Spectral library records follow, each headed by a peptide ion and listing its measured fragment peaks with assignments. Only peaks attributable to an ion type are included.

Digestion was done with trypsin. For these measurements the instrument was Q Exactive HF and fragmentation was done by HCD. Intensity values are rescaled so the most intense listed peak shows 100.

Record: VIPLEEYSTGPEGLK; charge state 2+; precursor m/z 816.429
129.102 / 7 y1-H2O
130.086 / 5 y1-NH3
136.075 / 8 imm(Y)
147.112 / 9 y1
183.149 / 100 internal-IP-CO
185.164 / 54 a2
211.143 / 52 internal-IP
213.159 / 11 b2
215.138 / 3 internal-LE-CO
227.101 / 2 internal-PE
241.081 / 2 internal-EE-H2O
243.133 / 6 internal-LE
259.091 / 5 internal-EE
260.196 / 4 y2
310.212 / 3 b3
317.217 / 11 y3
340.185 / 33 internal-PLE
422.155 / 3 internal-EEY
469.227 / 28 internal-PLEE
543.311 / 11 y5
582.324 / 2 y6-H2O
600.332 / 27 y6
632.290 / 9 internal-PLEEY
701.384 / 20 y7
710.351 / 64 y13²⁺
719.322 / 3 internal-PLEEYS
766.890 / 2 y14²⁺
770.401 / 3 y8-H2O
788.412 / 45 y8
951.475 / 51 y9
1062.505 / 6 y10-H2O
1080.517 / 44 y10
1191.546 / 12 y11-H2O
1209.558 / 76 y11
1322.641 / 22 y12
1419.693 / 34 y13
Match probability: 99%

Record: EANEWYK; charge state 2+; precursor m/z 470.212
102.055 / 20 a1
129.102 / 60 y1-H2O
130.086 / 68 y1-NH3
136.076 / 48 imm(Y)
147.113 / 100 y1
159.091 / 36 imm(W)
173.092 / 40 a2
183.076 / 39 b2-H2O
186.087 / 6 internal-AN
201.087 / 6 b2
216.097 / 8 internal-NE-CO
226.081 / 12 internal-NE-H2O
244.092 / 28 internal-NE
292.166 / 12 y2-H2O
297.119 / 45 b3-H2O
298.102 / 5 b3-NH3
310.176 / 91 y2
315.129 / 5 b3
316.129 / 8 internal-EW
426.162 / 18 b4-H2O
430.172 / 16 internal-NEW
496.255 / 45 y3
607.286 / 23 y4-H2O
612.240 / 7 b5-H2O
625.297 / 21 y4
722.313 / 18 y5-NH3
739.341 / 29 y5
810.377 / 8 y6
Match probability: 90%

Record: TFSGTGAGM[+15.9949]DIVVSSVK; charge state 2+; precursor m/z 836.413
120.081 / 18 imm(F)
129.102 / 10 y1-H2O
147.112 / 13 y1
221.127 / 100 a2
249.122 / 26 b2
333.211 / 13 y3
420.243 / 28 y4
519.311 / 18 y5
618.379 / 21 y6
631.317 / 8 y13-H2O²⁺
703.346 / 10 y15-H2O²⁺
703.851 / 12 y15-H2O²⁺ M+1
846.488 / 8 y8
986.545 / 27 y10-CH4SO
993.519 / 8 y9
1050.544 / 32 y10
1057.583 / 7 y11-CH4SO
1114.602 / 20 y12-CH4SO
1121.582 / 16 y11
1178.601 / 25 y12
1272.679 / 11 y14-CH4SO
1336.672 / 8 y14
1359.700 / 9 y15-CH4SO
1405.691 / 9 y15-H2O
1423.700 / 9 y15
Match probability: 99%

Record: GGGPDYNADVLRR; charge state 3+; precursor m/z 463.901
115.051 / 12 b2
127.087 / 18 internal-GP-CO
136.076 / 16 imm(Y)
155.082 / 6 internal-GP
158.093 / 5 y1-NH3
172.072 / 4 b3
175.119 / 30 y1
185.092 / 5 internal-PD-CO
213.087 / 10 internal-PD
270.109 / 7 internal-GPD
272.190 / 36 y4²⁺
278.115 / 3 internal-YN
365.222 / 6 y6²⁺
406.879 / 49 y10³⁺
413.733 / 4 y7-NH3²⁺
422.243 / 27 y7²⁺
427.278 / 3 y3-NH3
495.260 / 3 y8-NH3²⁺
503.776 / 73 y8²⁺
543.372 / 7 y4
552.284 / 4 y9-H2O²⁺
561.289 / 100 y9²⁺
609.814 / 28 y10²⁺
638.325 / 9 y11²⁺
641.373 / 4 y5-NH3
676.253 / 3 internal-PDYNAD
Match probability: 99%

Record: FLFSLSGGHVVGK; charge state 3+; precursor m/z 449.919
110.071 / 3 imm(H)
120.081 / 100 imm(F)
129.102 / 4 y1-H2O
130.086 / 2 y1-NH3
147.112 / 3 y1
173.128 / 17 internal-SL-CO
186.123 / 2 y2-H2O
201.123 / 4 internal-SL
204.134 / 8 y2
207.112 / 10 internal-FS-CO
217.096 / 2 internal-FS-H2O
233.164 / 38 a2
235.107 / 6 internal-FS
252.108 / 2 internal-GGH
261.159 / 8 b2
303.201 / 4 y3
327.189 / 1 y7²⁺
339.139 / 4 internal-SGGH
351.176 / 3 internal-GGHV
370.704 / 5 y8²⁺
402.271 / 2 y4
427.246 / 3 y9²⁺
470.763 / 1 y10²⁺
539.330 / 1 y5
596.352 / 2 y6
653.370 / 8 y7
740.403 / 21 y8
853.488 / 7 y9
940.518 / 7 y10
Match probability: 99%